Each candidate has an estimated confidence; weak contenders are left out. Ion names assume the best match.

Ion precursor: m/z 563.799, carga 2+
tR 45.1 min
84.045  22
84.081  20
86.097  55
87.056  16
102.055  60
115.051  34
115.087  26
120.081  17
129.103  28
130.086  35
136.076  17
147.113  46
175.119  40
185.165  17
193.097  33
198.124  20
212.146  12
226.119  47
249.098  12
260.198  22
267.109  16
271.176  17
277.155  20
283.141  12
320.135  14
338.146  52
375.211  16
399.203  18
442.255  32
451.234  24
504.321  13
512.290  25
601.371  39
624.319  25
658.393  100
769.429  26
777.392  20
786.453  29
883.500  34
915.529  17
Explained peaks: 147.113 y1, 260.198 y2, 504.321 y4, 601.371 y5, 658.393 y6, 786.453 y7, 883.500 y8, 442.255 y8++, 115.051 b2, 129.103 y1-H2O, 130.086 y1-NH3, 769.429 y7-NH3, 87.056 a2, 198.124 PQ-CO internal, 226.119 PQ internal, 283.141 PQG internal, 399.203 GPPF internal, 624.319 PQGPPF internal, 84.045 imm E-H2O, 84.081 imm K-NH3, 86.097 imm L/I, 102.055 imm E, 120.081 imm F
Assignment: GGEPQGPPFIK
Confidence: secure
PTMs: none
Calculated monoisotopic mass: 1125.5819 Da
Intensity explained: 66%
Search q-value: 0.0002
Precursor neutral mass: 1125.583 Da
Stretches of unproven order: P8-F9

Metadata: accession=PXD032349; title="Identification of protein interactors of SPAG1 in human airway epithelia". The specimen is from Homo sapiens. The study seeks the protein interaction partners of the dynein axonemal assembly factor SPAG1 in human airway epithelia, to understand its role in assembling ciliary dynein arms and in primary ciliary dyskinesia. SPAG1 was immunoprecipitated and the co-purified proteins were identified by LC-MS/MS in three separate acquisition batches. The proteins had been digested by trypsin. Fragmentation: HCD; instrument: Q Exactive HF.